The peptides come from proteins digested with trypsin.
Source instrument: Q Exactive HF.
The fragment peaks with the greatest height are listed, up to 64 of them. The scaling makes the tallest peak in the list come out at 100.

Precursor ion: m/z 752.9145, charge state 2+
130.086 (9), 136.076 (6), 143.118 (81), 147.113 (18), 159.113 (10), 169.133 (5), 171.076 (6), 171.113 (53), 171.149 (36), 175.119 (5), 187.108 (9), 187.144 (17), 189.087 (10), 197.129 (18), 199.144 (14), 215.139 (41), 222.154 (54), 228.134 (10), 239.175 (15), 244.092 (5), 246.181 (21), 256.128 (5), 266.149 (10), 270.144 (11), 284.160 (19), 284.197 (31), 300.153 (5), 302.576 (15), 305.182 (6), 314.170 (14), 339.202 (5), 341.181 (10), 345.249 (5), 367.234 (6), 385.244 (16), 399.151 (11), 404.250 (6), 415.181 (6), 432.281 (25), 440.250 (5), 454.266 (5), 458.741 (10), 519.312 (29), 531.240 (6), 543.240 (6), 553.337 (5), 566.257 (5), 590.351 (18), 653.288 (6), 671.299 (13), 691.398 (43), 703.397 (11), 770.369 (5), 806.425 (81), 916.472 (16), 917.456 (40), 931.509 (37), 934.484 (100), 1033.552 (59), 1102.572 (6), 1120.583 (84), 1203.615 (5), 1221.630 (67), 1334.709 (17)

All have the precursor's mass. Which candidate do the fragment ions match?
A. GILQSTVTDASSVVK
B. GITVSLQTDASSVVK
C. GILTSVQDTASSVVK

C = GILTSVQDTASSVVK.

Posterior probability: 99%
Marked peaks:
mz,ion
130.086,y(1)-NH3
143.118,a(2)
147.113,y(1)
159.113,internal-SV-CO
171.076,internal-TS-H2O
171.113,b(2)
171.149,internal-VV-CO
187.108,internal-SV
187.144,internal-LT-CO
189.087,internal-TS
197.129,internal-LT-H2O
199.144,internal-VV
215.139,internal-LT
228.134,internal-VQ
244.092,internal-QD
246.181,y(2)
284.197,b(3)
345.249,y(3)
367.234,b(4)-H2O
385.244,b(4)
432.281,y(4)
454.266,b(5)-H2O
458.741,y(9)-H2O(2+)
519.312,y(5)
553.337,b(6)-H2O
590.351,y(6)
691.398,y(7)
806.425,y(8)
916.472,y(9)-H2O
917.456,y(9)-NH3
934.484,y(9)
1033.552,y(10)
1102.572,y(11)-H2O
1120.583,y(11)
1203.615,y(12)-H2O
1221.630,y(12)
1334.709,y(13)